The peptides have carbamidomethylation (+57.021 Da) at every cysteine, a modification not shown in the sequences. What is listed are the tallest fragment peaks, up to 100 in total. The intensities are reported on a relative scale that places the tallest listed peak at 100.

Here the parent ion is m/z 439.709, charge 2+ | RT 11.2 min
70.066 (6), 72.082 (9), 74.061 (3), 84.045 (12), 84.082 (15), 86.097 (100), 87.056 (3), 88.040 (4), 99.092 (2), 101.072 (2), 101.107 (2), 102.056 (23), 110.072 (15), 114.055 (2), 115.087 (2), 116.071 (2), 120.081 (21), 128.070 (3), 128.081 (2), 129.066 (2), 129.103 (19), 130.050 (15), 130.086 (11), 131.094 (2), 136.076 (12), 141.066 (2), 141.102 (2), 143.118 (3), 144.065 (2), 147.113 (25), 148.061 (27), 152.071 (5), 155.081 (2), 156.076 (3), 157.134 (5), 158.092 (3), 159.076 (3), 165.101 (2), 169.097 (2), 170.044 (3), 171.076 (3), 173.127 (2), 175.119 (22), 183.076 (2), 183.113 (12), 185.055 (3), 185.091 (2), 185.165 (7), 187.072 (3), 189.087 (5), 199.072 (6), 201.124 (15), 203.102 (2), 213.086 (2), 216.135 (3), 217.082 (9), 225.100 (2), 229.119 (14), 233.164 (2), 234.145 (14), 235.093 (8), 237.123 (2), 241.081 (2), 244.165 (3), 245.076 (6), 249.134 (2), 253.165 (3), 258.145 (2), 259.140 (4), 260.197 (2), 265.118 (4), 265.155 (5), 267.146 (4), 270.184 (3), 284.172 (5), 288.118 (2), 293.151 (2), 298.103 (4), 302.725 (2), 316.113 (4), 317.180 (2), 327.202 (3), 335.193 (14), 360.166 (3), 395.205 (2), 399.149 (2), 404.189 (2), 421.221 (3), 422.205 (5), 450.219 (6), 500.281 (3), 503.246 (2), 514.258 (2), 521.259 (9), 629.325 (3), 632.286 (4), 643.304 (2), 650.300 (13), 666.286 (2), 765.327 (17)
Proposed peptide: LDEADTSK - 99%
Formula: C35H59N9O17
Matched intensity: 50%
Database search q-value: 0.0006
Source protein: Transmembrane protein 120 homolog (tmem-120, O76687)
Location: 69-76
Order taken from the database: none
Peak assignments: immonium L/I at 86.097, y1 at 147.113, immonium E at 102.056, y1-H2O at 129.103, y7 at 765.327, a2 at 201.124, immonium K-NH3 at 84.082, y3 at 335.193, y2 at 234.145, b2 at 229.119, y6 at 650.300, immonium E-H2O at 84.045, y1-NH3 at 130.086, y5 at 521.259, y4 at 450.219, y6-H2O at 632.286, immonium D at 88.040, internal DEA-H2O at 298.103, internal DEA at 316.113, immonium T at 74.061, y2-H2O at 216.135, y3-H2O at 317.180, y5-H2O at 503.246, internal ADT at 288.118, immonium K at 101.107

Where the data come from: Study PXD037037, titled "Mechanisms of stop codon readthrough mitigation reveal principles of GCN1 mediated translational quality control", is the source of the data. Organisms in this study: Caenorhabditis elegans and Homo sapiens. enzyme=trypsin. Data were collected with HCD fragmentation on Q Exactive HF.